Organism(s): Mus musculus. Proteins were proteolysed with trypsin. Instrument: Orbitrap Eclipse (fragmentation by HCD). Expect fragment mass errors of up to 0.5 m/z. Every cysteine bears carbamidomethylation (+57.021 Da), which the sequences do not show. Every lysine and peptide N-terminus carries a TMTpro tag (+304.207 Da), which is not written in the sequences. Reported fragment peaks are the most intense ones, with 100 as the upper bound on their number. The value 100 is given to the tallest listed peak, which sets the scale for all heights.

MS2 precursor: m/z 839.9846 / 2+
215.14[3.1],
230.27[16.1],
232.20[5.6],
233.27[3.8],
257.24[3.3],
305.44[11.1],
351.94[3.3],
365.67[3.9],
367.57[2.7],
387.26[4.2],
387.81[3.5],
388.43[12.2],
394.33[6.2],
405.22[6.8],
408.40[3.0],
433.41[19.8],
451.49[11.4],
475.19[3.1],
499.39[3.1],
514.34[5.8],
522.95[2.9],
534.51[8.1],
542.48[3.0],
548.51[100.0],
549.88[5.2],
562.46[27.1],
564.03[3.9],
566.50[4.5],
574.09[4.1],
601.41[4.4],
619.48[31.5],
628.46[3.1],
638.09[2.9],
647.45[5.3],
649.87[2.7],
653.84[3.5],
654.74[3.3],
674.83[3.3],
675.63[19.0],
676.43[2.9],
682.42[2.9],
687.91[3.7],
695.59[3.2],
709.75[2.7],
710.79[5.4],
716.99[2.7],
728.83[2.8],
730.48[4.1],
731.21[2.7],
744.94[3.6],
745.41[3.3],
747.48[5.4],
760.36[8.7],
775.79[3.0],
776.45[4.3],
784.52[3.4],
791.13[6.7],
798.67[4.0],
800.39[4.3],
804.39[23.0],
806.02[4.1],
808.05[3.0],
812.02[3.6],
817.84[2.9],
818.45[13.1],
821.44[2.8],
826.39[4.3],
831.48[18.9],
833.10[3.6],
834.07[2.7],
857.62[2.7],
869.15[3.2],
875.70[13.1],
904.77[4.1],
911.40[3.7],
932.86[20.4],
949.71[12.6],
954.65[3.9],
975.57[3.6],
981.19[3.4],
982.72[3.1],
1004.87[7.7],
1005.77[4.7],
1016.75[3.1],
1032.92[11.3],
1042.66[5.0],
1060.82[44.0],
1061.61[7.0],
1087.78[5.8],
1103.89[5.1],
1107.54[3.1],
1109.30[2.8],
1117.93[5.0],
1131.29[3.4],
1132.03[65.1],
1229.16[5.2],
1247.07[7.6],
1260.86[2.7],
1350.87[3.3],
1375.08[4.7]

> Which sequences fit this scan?
QEIEQQAPK
How sure: 99%

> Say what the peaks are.
451.49 is y1, 548.51 is y2, 619.48 is y3, 875.70 is y5, 1004.87 is y6, 1117.93 is y7, 433.41 is b1, 562.46 is b2, 675.63 is b3, 804.39 is b4, 932.86 is b5, 1060.82 is b6, 1132.03 is b7, 1042.66 is b6-H2O, 534.51 is a2, 831.48 is prec-H2O^2, 676.43 is b3 isotope, 1005.77 is y6 isotope

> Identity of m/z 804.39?
Identity of m/z 804.39: b4 - the first 4 residues (QEIE), charge 1+.